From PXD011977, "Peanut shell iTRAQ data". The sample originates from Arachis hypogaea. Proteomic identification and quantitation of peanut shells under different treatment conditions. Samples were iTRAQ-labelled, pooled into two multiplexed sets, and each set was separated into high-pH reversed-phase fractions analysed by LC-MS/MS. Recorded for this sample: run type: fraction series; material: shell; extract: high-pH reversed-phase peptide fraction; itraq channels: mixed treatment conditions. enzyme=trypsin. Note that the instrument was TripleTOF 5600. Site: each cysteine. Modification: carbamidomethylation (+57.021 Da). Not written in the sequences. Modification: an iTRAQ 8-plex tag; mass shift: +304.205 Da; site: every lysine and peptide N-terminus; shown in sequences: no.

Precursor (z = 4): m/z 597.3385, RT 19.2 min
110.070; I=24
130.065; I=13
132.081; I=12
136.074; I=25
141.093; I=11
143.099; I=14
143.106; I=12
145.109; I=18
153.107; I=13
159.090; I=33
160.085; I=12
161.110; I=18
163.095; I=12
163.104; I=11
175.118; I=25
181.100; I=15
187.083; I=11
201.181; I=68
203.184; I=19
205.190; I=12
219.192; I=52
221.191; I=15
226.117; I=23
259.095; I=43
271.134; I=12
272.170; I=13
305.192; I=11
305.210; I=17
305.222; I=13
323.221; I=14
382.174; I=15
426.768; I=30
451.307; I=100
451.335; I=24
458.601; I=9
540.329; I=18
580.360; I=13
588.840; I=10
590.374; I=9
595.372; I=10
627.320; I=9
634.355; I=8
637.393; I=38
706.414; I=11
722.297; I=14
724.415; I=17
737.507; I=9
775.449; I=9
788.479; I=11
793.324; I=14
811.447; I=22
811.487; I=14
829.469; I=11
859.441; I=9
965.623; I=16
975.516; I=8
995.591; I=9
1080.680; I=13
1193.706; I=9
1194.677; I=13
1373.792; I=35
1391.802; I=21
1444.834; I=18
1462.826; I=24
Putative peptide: KDLNNPTALSSWK
Probability: 99%
Close rivals: none close
Mass error: -22.4 ppm | Cleavages seen: 11 of 12 | Measured neutral mass: 2385.325 Da
Peak annotations: 451.31 (y1) | 637.39 (y2) | 724.42 (y3) | 811.45 (y4) | 995.59 (y6) | 737.51 (b1) | 426.77 (b2(2+)) | 965.62 (b3) | 540.33 (b4(2+)) | 1193.71 (b5) | 1391.80 (b7) | 1462.83 (b8) | 788.48 (b9(2+)) | 706.41 (y3-H2O) | 588.84 (b5-NH3(2+)) | 1373.79 (b7-H2O) | 1444.83 (b8-H2O) | 159.09 (imm(W)) | 305.21 (cleaved tag)